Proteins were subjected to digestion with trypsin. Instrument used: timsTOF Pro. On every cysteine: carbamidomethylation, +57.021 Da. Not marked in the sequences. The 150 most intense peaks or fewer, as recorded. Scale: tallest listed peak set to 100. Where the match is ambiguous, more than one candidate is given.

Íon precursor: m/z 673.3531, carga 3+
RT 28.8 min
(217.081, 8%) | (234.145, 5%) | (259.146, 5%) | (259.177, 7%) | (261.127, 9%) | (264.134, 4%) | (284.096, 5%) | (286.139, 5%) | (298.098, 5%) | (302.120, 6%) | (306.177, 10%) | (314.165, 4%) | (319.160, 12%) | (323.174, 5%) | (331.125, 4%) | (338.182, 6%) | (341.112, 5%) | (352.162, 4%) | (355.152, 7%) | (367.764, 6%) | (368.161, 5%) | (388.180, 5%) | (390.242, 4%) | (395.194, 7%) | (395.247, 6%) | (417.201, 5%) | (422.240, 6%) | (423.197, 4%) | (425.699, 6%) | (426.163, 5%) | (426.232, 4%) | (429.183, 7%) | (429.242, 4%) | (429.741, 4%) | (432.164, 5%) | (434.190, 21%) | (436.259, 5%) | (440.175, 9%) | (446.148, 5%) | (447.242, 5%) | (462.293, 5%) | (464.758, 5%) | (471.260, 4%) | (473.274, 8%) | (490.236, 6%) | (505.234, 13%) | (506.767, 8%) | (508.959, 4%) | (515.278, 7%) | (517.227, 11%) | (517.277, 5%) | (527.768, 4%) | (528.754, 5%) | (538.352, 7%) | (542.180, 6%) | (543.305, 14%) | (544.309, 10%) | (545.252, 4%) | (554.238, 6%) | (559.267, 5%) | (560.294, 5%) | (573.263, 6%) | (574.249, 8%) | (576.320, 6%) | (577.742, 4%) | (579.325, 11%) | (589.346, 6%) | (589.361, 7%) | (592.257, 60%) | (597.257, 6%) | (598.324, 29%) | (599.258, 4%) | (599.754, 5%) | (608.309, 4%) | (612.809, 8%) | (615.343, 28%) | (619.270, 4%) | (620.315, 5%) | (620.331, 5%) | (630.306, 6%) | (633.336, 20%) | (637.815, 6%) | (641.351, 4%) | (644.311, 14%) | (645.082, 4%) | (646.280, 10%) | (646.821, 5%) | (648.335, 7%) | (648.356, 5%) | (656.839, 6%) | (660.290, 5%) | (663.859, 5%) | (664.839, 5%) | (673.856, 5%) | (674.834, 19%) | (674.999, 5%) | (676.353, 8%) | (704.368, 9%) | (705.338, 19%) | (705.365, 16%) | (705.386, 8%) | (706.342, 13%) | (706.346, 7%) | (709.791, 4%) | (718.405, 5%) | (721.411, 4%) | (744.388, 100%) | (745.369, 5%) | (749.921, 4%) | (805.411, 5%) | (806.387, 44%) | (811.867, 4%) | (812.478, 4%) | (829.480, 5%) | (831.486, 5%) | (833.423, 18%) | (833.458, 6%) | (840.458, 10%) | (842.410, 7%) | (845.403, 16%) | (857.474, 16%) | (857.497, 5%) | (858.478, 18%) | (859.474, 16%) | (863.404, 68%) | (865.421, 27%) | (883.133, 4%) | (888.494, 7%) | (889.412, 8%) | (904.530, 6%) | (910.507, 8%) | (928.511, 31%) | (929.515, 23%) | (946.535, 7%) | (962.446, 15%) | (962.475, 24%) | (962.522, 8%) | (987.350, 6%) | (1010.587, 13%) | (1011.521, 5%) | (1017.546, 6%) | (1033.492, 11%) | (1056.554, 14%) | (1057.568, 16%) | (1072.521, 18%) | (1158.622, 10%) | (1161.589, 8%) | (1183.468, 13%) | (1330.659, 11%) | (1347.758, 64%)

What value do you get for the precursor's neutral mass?
2017.037 Da [(m/z − 1.00728) × 3].

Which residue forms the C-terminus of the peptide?
Residue: lysine (K).

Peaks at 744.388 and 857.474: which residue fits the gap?
With a residue mass of 113.084, leucine or isoleucine (L/I) matches the gap of 113.086.

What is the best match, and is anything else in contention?
KVTTNAEIAQVGTISAN[Deamidated]GDK, very strong, 98%

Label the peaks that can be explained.
y3 = 319.160; y4 = 434.190; y5 = 505.234; y6 = 592.257; y7 = 705.338; y8 = 806.387; y9 = 863.404; y10 = 962.475; y12 = 1161.589; y17^2+ = 845.403; b6 = 615.343; b7 = 744.388; b8 = 857.474; b8^2+ = 429.242; b9 = 928.511; b9^2+ = 464.758; b10 = 1056.554; y6-18 = 574.249; y9-18^2+ = 423.197; y11-18 = 1072.521; b6-17 = 598.324; b8-17 = 840.458; b9-18 = 910.507; b13-18^2+ = 648.356; b14-17^2+ = 705.386; a8 = 829.480; internal-SAN[Deamidated]G = 331.125; internal-TTNA = 388.180; b8^2+ iso1 = 429.741; y7 iso1 = 706.342; b9 iso1 = 929.515

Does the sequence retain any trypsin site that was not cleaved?
1 left uncut: after K1.

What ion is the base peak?
The ion at m/z 744.388 is b7, corresponding to the first 7 residues (KVTTNAE), charge 1+.

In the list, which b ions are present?
b6, b7, b8, b9 and b10.

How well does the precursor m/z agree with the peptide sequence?
That is an error of +2.3 ppm, since the calculated m/z is 673.3515.